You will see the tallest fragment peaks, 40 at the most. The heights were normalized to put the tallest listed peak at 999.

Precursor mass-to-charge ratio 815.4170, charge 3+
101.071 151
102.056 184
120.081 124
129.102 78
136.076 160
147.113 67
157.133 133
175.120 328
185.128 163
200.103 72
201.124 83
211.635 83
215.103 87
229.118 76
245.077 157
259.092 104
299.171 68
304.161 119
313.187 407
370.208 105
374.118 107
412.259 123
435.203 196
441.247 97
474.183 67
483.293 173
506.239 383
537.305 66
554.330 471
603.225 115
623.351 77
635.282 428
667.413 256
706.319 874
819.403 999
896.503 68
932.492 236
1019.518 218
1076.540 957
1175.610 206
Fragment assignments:
175.120 y1 +R
304.161 y2 +E
435.203 y3 +M
506.239 y4 +A
635.282 y5 +E
706.319 y6 +A
819.403 y7 +I
932.492 y8 +L
1019.518 y9 +S
1076.540 y10 +G
1175.610 y11 +V
185.128 b2 +IA
313.187 b3 +Q
412.259 b4 +V
483.293 b5 +A
554.330 b6 +A
667.413 b7 +I
537.305 b6-NH3
157.133 a2
200.103 internal-AQ
201.124 internal-IS
229.118 internal-EV
245.077 internal-DE
259.092 internal-EE
299.171 internal-AQV
370.208 internal-AQVA
374.118 internal-DEE
101.071 imm. Q
102.056 imm. E
Proposed peptide: IAQVAAISAADEEVGSLIAEAMER
Match probability: 99%
Alternative assignments: none close
PTMs: none
Molecular formula: C103H174N28O38S
Precursor error: +1.1 ppm
Intensity explained: 88%
Measured neutral mass: 2443.229 Da
Residues the ladder does not order: I1-A2, S8-E13

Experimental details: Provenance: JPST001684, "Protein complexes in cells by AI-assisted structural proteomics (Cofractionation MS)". Species of origin: Bacillus subtilis subsp. subtilis str. 168. The protein sample was treated with trypsin for digestion. The instrument was Q Exactive.